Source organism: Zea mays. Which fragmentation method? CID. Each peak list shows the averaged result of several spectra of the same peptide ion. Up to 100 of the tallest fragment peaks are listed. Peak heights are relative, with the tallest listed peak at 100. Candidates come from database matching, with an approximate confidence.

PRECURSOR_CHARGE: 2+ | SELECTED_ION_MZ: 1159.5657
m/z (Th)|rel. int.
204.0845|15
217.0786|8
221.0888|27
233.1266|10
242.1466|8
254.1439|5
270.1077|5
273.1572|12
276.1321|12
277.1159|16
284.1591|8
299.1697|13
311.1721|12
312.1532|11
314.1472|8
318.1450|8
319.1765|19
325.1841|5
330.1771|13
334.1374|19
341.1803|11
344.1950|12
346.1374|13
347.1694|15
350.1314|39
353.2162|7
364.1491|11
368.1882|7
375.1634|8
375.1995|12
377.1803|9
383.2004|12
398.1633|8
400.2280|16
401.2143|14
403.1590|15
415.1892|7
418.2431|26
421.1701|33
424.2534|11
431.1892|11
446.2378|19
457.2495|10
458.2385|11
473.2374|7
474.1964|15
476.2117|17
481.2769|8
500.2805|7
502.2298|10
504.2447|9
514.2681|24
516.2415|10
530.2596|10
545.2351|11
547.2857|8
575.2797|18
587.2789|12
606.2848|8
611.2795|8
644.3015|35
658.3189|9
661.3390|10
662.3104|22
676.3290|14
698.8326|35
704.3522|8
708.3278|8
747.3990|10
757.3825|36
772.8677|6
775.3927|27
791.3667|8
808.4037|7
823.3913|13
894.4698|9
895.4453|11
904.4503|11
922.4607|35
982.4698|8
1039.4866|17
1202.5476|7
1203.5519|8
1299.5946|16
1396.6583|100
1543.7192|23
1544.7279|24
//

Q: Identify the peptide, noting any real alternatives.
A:
1. VAAGFESIFPPYGSSFFGGPAGR [high, 99%]

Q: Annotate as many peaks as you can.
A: 217.0786 int(ES), 221.0888 int(YG), 242.1466 b_3, 276.1321 int(AGF), 277.1159 int(FE), 299.1697 b_4, 318.1450 int(PYG), 334.1374 int(GFE), 346.1374 int(FES-H2O), 347.1694 int(AAGF), 364.1491 int(FES), 383.2004 y_4-NH3, 400.2280 y_4, 415.1892 int(PPYG), 418.2431 a_5, 421.1701 int(GFES), 446.2378 b_5, 457.2495 y_5, 502.2298 int(PPYGS), 514.2681 y_6, 547.2857 a_6, 575.2797 b_6, 644.3015 b_7-H2O, 661.3390 y_7, 662.3104 b_7, 698.8326 y_14^2, 747.3990 a_8, 757.3825 b_8-H2O, 775.3927 b_8, 808.4037 y_8, 894.4698 a_9, 895.4453 y_9, 904.4503 b_9-H2O, 922.4607 b_9, 982.4698 y_10, 1039.4866 y_11, 1202.5476 y_12, 1203.5519 y_12+i, 1299.5946 y_13, 1396.6583 y_14, 1543.7192 y_15, 1544.7279 y_15+i

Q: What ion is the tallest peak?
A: The ion y_14 gives the peak at m/z 1396.6583; it corresponds to the last 14 residues (PPYGSSFFGGPAGR), charge 1+.

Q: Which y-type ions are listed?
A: y4, y5, y6, y7, y8, y9, y10, y11, y12, y13, y14 and y15.